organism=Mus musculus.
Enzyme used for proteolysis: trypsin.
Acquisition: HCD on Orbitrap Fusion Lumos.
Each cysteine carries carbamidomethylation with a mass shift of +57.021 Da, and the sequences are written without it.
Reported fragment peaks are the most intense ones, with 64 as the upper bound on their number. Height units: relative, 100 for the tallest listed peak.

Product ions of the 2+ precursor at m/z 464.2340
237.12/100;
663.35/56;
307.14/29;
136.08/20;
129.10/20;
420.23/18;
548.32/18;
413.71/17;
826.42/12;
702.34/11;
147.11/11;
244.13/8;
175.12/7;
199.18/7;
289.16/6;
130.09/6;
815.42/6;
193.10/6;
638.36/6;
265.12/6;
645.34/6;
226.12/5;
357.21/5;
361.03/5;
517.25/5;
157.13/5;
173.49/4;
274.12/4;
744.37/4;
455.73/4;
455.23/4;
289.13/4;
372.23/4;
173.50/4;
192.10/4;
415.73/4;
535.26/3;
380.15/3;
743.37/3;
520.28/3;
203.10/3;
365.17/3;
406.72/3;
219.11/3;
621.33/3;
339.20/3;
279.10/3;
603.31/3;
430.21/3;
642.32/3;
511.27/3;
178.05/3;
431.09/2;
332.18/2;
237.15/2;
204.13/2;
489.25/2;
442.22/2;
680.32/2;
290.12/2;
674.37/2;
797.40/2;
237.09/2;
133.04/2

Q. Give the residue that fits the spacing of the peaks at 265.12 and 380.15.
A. A difference of 115.03 is observed; it matches aspartate (D), residue mass 115.03.

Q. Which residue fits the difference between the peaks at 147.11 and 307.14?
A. Gap 160.03: cysteine (C) with carbamidomethylation, residue mass 160.03.

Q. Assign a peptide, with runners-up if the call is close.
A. TYDKLCK
Match confidence: 99%
Other possibilities: n/a

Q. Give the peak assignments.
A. y1-H2O (129.10), y1-NH3 (130.09), imm. C(cam) (133.04), imm. Y (136.08), y1 (147.11), a2 (237.12), internal DK (244.13), b2 (265.12), internal LC (274.12), internal YD (279.10), y2-H2O (289.13), y2-NH3 (290.12), y2 (307.14), y5^2+ (332.18), internal DKL (357.21), b3 (380.15), y6^2+ (413.71), y3 (420.23), precursor-H2O^2+ (455.23), internal DKLC (517.25), internal YDKL (520.28), y4 (548.32), b5-H2O (603.31), b5 (621.33), y5-H2O (645.34), y5 (663.35), y6 (826.42)

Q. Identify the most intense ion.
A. The peak at m/z 237.12 is a2: the first 2 residues (TY), charge 1+, minus CO.